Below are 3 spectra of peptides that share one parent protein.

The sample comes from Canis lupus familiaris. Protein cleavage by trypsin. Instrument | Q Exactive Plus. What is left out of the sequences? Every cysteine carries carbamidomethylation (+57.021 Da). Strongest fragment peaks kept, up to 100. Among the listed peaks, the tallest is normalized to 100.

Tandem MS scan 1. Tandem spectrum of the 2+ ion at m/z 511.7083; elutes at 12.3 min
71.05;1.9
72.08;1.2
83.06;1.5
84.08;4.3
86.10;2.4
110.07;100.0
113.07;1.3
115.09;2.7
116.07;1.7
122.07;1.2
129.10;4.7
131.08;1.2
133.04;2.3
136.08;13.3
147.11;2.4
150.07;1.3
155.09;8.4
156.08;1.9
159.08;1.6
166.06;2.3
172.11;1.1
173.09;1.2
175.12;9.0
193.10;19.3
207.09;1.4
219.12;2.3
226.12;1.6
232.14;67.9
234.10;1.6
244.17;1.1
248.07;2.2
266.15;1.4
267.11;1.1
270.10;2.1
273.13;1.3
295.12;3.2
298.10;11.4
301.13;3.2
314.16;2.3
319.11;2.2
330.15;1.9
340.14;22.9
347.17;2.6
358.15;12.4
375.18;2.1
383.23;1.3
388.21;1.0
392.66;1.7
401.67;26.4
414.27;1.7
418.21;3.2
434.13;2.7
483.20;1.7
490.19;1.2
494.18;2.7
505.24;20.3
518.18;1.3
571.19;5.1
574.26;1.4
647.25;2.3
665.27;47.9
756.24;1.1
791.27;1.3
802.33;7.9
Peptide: GYHCSADGR, confident
Annotated peaks: 110.07 is imm(H); 232.14 is y2; 665.27 is y6; 401.67 is y7++; 340.14 is b3-H2O; 505.24 is y5; 193.10 is a2; 136.08 is imm(Y); 358.15 is b3; 298.10 is internal HC; 175.12 is y1; 802.33 is y7; 418.21 is y4; 301.13 is internal YH; 434.13 is internal CSAD; 347.17 is y3; 133.04 is imm(C(cam)); 248.07 is internal CS; 319.11 is internal CSA; 270.10 is internal HC-CO; 483.20 is y8++; 392.66 is y7-H2O++; 159.08 is internal SA; 791.27 is b7; 518.18 is b4; 273.13 is internal YH-CO; 131.08 is internal SA-CO; 490.19 is a4

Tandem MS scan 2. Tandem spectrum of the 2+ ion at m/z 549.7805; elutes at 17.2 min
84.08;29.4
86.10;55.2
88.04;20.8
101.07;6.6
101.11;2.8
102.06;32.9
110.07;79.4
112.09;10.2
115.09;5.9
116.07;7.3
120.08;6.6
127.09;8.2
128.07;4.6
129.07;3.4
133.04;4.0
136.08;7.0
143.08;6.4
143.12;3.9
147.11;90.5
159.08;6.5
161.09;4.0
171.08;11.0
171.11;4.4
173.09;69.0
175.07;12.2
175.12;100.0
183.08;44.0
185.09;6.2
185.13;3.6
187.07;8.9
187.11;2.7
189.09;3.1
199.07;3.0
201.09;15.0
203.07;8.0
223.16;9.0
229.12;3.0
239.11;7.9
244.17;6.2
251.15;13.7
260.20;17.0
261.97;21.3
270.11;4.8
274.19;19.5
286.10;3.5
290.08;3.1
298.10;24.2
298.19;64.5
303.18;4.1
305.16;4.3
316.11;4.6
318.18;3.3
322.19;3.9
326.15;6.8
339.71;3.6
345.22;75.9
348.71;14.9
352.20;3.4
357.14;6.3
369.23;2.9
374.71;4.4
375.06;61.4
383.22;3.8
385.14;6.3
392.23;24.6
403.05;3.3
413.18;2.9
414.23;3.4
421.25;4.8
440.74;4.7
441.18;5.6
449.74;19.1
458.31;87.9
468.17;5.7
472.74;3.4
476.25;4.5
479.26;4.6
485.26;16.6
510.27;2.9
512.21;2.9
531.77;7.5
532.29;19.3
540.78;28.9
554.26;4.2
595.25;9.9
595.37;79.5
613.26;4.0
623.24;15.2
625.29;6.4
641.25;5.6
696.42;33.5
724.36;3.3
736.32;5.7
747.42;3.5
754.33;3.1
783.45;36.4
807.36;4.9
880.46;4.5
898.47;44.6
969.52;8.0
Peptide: EADSTHLAVR, confident
Annotated peaks: 175.12 is y1; 458.31 is y4; 595.37 is y5; 110.07 is imm(H); 345.22 is y3; 173.09 is a2; 298.19 is y5++; 86.10 is imm(L/I); 898.47 is y8; 183.08 is b2-H2O; 783.45 is y7; 696.42 is y6; 102.06 is a1; 540.78 is precursor-H2O++; 392.23 is y7++; 298.10 is b3-H2O; 88.04 is imm(D); 274.19 is y2; 449.74 is y8++; 485.26 is y9++; 623.24 is b6-H2O; 201.09 is b2; 348.71 is y6++; 251.15 is internal HL; 175.07 is internal DS-CO; 171.08 is internal ST-H2O; 112.09 is imm(R-NH3); 223.16 is internal HL-CO; 187.07 is internal AD; 203.07 is internal DS; 969.52 is y9; 239.11 is internal TH; 326.15 is internal STH; 159.08 is internal AD-CO; 385.14 is b4-H2O; 736.32 is b7-H2O; 641.25 is b6; 441.18 is internal DSTH; 807.36 is b8-H2O; 421.25 is internal HLAV; 440.74 is y8-H2O++; 316.11 is b3; 476.25 is y9-H2O++; 880.46 is y8-H2O; 171.11 is internal AV; 161.09 is internal ST-CO; 613.26 is a6; 322.19 is internal HLA; 143.12 is internal AV-CO; 383.22 is y7-H2O++; 339.71 is y6-H2O++; 185.13 is internal LA; 352.20 is internal THL; 754.33 is b7; 189.09 is internal ST

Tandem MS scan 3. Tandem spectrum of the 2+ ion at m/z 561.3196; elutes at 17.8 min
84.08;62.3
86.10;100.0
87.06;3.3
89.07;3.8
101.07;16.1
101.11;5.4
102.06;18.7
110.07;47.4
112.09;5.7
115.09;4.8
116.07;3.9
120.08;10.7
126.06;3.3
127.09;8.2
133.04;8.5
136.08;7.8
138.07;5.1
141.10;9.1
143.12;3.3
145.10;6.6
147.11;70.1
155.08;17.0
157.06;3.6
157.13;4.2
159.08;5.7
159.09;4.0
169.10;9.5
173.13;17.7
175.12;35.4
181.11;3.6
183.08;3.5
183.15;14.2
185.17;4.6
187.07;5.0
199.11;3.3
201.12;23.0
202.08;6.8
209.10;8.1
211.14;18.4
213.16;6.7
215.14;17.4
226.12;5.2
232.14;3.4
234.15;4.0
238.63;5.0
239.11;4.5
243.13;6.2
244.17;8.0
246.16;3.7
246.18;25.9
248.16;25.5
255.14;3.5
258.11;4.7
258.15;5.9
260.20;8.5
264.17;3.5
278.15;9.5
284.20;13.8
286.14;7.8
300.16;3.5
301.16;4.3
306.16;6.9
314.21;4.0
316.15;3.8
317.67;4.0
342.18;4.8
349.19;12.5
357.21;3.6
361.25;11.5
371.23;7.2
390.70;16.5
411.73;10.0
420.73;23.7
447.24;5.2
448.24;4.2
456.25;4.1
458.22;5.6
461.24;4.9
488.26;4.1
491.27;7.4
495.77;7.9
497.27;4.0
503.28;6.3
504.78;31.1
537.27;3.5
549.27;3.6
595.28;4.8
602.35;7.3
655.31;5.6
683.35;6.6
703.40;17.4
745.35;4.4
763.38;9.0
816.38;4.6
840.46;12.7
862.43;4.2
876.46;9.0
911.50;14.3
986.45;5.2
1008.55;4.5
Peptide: LPAHTVQEVK, confident
Annotated peaks: 86.10 is imm(L/I); 147.11 is y1; 84.08 is imm(K-NH3); 110.07 is imm(H); 504.78 is y9++; 246.18 is y2; 420.73 is y7++; 201.12 is internal TV; 102.06 is imm(E); 211.14 is b2; 173.13 is internal TV-CO; 703.40 is y6; 101.07 is imm(Q); 911.50 is y8; 183.15 is a2; 840.46 is y7; 411.73 is y7-H2O++; 169.10 is internal PA; 141.10 is internal PA-CO; 876.46 is b8; 209.10 is internal AH; 495.77 is y9-H2O++; 602.35 is y5; 306.16 is internal PAH; 503.28 is y4; 458.22 is internal TVQE; 101.11 is imm(K); 447.24 is y8-H2O++; 258.11 is internal QE; 239.11 is internal HT; 1008.55 is y9; 456.25 is y8++; 357.21 is y3-H2O; 181.11 is internal AH-CO; 264.17 is b3-H2O

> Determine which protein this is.
Progranulin (GRN, A0A8C0M712).

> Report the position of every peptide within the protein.
GYHCSADGR (168-176), LPAHTVQEVK (334-343), EADSTHLAVR (558-567).

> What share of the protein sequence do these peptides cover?
29 of 653 residues (4%).